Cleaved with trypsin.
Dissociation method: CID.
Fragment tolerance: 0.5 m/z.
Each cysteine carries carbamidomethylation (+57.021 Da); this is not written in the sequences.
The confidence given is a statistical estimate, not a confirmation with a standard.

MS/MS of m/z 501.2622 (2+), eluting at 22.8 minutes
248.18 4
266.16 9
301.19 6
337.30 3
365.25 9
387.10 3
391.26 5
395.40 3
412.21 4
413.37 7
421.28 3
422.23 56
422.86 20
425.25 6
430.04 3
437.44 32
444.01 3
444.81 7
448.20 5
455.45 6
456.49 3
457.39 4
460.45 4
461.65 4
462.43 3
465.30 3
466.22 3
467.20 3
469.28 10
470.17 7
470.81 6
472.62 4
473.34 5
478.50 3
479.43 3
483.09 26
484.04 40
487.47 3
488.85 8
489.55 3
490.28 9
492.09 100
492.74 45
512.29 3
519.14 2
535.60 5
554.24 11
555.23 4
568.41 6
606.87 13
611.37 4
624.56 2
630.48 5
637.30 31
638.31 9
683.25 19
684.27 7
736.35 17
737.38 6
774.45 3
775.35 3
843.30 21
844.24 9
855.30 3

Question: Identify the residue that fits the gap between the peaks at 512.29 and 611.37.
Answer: With a residue mass of 99.07, valine (V) matches the gap of 99.08.

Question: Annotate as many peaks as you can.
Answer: 391.26 y3, 490.28 y4, 637.30 y5, 736.35 y6, 437.44 y7^2+, 266.16 b3, 365.25 b4, 512.29 b5, 611.37 b6, 248.18 b3-18, 492.09 precursor-18^2+, 638.31 y5 13C, 737.38 y6 13C

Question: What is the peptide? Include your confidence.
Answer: {"GAHVFVSER": "firm"}